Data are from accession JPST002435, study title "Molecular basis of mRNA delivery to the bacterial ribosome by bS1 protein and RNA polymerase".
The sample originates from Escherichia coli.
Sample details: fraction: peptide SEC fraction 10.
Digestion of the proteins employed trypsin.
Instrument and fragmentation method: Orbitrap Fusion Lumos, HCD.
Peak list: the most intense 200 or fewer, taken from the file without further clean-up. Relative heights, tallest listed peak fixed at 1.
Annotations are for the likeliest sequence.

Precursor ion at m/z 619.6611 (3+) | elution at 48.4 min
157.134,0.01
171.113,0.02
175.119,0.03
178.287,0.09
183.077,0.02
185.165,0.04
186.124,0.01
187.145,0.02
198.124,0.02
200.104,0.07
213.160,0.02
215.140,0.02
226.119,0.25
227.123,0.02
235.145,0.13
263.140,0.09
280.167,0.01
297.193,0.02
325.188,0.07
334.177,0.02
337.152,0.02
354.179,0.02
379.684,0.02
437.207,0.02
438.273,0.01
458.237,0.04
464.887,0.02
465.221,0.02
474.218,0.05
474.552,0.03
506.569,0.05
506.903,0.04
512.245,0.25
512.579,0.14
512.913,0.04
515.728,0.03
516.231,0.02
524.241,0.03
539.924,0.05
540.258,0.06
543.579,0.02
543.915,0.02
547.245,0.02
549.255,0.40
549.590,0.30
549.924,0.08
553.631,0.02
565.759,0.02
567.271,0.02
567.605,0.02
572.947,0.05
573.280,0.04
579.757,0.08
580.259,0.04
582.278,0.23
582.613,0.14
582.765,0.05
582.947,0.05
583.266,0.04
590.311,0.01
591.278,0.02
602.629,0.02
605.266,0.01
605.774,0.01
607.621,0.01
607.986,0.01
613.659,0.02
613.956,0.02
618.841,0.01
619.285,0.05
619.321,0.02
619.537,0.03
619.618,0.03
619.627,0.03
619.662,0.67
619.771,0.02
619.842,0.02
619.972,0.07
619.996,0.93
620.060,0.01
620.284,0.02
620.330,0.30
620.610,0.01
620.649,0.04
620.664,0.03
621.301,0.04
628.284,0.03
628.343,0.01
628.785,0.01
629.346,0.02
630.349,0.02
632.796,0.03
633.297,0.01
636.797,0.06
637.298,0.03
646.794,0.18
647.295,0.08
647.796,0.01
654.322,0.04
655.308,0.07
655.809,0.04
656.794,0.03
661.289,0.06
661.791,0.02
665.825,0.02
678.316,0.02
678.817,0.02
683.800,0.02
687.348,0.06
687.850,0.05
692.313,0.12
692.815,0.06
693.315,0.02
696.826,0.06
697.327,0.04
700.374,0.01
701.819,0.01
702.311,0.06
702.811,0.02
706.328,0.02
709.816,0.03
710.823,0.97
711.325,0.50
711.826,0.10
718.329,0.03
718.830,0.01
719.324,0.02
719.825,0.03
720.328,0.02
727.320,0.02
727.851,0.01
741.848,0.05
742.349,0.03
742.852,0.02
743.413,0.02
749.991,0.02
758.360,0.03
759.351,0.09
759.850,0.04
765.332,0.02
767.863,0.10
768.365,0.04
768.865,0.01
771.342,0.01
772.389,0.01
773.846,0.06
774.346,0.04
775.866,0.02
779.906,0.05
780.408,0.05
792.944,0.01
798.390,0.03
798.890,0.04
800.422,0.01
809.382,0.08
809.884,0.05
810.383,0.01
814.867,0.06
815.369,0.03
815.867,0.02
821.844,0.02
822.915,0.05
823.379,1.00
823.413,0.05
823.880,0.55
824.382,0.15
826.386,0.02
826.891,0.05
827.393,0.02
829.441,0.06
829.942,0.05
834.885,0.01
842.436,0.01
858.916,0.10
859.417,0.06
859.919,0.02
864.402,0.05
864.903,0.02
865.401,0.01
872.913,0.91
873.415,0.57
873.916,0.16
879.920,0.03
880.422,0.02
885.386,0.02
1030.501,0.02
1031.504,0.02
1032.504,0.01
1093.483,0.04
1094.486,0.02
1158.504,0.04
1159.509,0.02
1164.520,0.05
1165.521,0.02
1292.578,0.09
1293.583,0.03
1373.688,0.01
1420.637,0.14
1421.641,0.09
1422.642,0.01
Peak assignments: 175.119 -> y1, 183.077 -> b2-NH3, 200.104 -> b2, 379.684 -> y6++, 458.237 -> y4, 582.278 -> y9++, 613.659 -> precursor-H2O+++, 619.662 -> precursor+++, 621.301 -> y5, 687.348 -> y11++, 687.850 -> y11++ isotope, 700.374 -> b12++, 758.360 -> y6, 779.906 -> y13++, 780.408 -> y13++ isotope, 829.441 -> y14++, 829.942 -> y14++ isotope, 1373.688 -> y11
Top hit: AQVGKPLELYHYPADR [favoured, 80%]
Observed mass: 1855.961 Da